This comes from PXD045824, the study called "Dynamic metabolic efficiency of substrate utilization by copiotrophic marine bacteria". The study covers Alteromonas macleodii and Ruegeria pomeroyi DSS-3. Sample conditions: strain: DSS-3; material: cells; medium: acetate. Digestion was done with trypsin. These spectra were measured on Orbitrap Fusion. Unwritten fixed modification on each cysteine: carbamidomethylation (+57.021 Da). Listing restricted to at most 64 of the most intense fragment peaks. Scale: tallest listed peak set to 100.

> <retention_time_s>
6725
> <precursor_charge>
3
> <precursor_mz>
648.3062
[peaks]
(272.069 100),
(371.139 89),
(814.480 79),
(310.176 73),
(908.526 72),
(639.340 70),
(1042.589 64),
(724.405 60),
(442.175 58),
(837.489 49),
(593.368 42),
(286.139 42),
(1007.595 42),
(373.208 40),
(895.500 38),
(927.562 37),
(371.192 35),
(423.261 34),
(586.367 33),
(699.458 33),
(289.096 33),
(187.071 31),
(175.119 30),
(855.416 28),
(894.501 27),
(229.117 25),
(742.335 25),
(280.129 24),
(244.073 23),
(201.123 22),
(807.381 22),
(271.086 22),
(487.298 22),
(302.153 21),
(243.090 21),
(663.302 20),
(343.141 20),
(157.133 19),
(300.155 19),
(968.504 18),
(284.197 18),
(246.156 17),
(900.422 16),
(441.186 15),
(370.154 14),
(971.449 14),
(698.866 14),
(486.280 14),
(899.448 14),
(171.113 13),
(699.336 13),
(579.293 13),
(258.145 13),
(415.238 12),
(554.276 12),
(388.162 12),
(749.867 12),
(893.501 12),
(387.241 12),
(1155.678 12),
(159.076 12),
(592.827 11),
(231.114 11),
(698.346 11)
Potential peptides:
- [Gln->pyro-Glu]-QFGDTLVEVASDGSIEHR (confidence 0.60)
- EAPEDPYAGLAEPDQLAR isolated at M+1 (confidence 0.05)
- anything else (confidence 0.35)
The evidence is split between these peptides.
Peaks accounted for, taking the likeliest candidate:
- y1+, 175.119
- a2+, 231.114
- y6+, 698.346
- y8+, 900.422
- y9+, 971.449
Another precursor seems to contribute: QCVALMGLLYK, 2+, precursor 648.35. Ions: b2+ 289.096, y2+ 310.176, b3+ 388.162, y3+ 423.261, y5+ 593.368, y6+ 724.405, y7+ 837.489, y8+ 908.526, y9+ 1007.595